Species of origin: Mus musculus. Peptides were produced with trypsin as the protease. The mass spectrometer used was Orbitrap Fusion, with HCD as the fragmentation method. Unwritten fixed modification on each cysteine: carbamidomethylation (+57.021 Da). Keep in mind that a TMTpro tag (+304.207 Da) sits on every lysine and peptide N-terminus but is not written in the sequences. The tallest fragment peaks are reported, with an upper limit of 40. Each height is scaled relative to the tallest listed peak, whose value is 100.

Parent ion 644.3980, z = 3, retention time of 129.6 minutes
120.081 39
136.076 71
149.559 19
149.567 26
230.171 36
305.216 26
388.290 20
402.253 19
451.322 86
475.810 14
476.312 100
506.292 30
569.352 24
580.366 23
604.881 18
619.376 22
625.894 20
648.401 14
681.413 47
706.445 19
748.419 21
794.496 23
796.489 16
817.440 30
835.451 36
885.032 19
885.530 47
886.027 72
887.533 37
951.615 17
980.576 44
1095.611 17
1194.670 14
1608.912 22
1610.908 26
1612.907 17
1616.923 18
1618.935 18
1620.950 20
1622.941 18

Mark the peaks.
451.322 y1+
580.366 y2+
681.413 y3+
794.496 y4+
980.576 y5+
1095.611 y6+
1194.670 y7+
951.615 b3+
476.312 b3++
569.352 b4++
625.894 b5++
305.216 cleaved tag

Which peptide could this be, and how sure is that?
{"KVDWLTEK": "99%"}

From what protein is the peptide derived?
Eukaryotic initiation factor 4A-I (Eif4a1, P60843), residues 284 to 291; the same sequence is also encoded elsewhere (other genes: 4).

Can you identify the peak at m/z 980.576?
The peak at m/z 980.576 is y5+: the last 5 residues (WLTEK), charge 1+.

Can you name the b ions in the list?
b3, b4 and b5.

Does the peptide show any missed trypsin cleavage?
missed=1; after K1.